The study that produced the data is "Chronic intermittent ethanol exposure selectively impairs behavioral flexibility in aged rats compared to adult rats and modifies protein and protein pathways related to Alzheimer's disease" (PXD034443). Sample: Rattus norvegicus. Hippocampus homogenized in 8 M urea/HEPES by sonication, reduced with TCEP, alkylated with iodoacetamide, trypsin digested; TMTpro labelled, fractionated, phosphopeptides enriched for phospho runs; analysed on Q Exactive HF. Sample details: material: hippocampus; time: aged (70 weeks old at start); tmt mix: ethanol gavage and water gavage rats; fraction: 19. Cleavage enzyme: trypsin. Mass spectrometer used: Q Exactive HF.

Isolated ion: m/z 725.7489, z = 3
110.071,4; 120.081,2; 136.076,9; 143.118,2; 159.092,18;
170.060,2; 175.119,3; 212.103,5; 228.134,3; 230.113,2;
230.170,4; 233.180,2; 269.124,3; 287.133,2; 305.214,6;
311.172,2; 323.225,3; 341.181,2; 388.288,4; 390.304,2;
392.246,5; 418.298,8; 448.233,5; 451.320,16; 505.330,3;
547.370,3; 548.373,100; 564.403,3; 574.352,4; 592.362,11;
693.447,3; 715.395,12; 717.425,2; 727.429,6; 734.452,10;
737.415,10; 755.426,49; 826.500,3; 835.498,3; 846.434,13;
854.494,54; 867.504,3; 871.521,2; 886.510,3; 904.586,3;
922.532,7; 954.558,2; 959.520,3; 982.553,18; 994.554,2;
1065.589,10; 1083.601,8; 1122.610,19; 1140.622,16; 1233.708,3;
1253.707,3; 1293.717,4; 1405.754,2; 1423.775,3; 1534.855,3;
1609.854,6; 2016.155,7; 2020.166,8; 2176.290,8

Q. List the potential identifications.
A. (+304.21)-ISSYVQTGISTWPK(+304.21)
Est. probability: 0.99

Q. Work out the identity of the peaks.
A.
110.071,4 unknown; 120.081,2 unknown; 136.076,9 imm Y; 143.118,2 unknown; 159.092,18 imm W;
170.060,2 unknown; 175.119,3 unknown; 212.103,5 internal QT-H2O; 228.134,3 internal VQ; 230.113,2 internal QT;
230.170,4 unknown; 233.180,2 unknown; 269.124,3 internal QTG-H2O; 287.133,2 internal QTG; 305.214,6 intact tag;
311.172,2 unknown; 323.225,3 unknown; 341.181,2 unknown; 388.288,4 unknown; 390.304,2 a1;
392.246,5 unknown; 418.298,8 b1; 448.233,5 unknown; 451.320,16 y1; 505.330,3 b2;
547.370,3 unknown; 548.373,100 y2; 564.403,3 unknown; 574.352,4 b3-H2O; 592.362,11 b3;
693.447,3 unknown; 715.395,12 unknown; 717.425,2 y3-NH3; 727.429,6 a4; 734.452,10 y3;
737.415,10 b4-H2O; 755.426,49 b4; 826.500,3 a5; 835.498,3 y4; 846.434,13 unknown;
854.494,54 b5; 867.504,3 unknown; 871.521,2 unknown; 886.510,3 unknown; 904.586,3 unknown;
922.532,7 y5; 954.558,2 a6; 959.520,3 unknown; 982.553,18 b6; 994.554,2 unknown;
1065.589,10 b7-H2O; 1083.601,8 b7; 1122.610,19 b8-H2O; 1140.622,16 b8; 1233.708,3 unknown;
1253.707,3 b9; 1293.717,4 unknown; 1405.754,2 unknown; 1423.775,3 b11-H2O; 1534.855,3 unknown;
1609.854,6 b12-H2O; 2016.155,7 unknown; 2020.166,8 unknown; 2176.290,8 unknown